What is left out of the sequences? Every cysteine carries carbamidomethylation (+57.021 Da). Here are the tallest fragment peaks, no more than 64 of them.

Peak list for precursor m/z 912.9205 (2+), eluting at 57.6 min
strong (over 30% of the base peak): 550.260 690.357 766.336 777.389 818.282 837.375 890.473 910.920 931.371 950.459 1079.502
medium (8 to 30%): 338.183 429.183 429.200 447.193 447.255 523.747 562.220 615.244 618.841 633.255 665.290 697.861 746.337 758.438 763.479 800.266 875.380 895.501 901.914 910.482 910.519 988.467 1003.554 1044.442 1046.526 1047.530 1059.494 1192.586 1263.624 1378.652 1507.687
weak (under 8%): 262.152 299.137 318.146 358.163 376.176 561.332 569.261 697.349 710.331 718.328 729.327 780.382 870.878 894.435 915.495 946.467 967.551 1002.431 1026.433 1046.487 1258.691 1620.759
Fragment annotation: 837.375 is y7; 550.260 is y4; 950.459 is y8; 1079.502 is y9; 766.336 is y6; 1059.494 is b10; 875.380 is b8; 746.337 is b7; 988.467 is b9; 665.290 is y5; 338.183 is y2; 1192.586 is y10; 633.255 is b6; 1263.624 is y11; 1378.652 is y12; 562.220 is b5; 447.193 is b4; 1507.687 is y13; 429.200 is int. IEDA; 615.244 is b6-H2O; 429.183 is b4-H2O; 1620.759 is y14; 318.146 is b3; 358.163 is int. IED; 569.261 is b6-CH4SO
Peptide call: GM[+15.9949]IEDALEIATDPDYR
Probability: 0.99
Modifications: oxidation on M2
Chemical formula: C77H121N19O30S
Calculated mass: 1823.8247 Da
Error: +0.9 ppm
Explained intensity: 52%
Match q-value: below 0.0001
Precursor neutral mass: 1823.826 Da
Stretches of unproven order: G1-M2, P13-D14, Y15-R16

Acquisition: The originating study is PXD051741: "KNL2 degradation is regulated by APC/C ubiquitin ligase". The specimen is from Arabidopsis thaliana. The sample: extract: IgG bead affinity purification, in-gel tryptic digest. The enzyme used for digestion was trypsin. Mass spectrometer: maXis.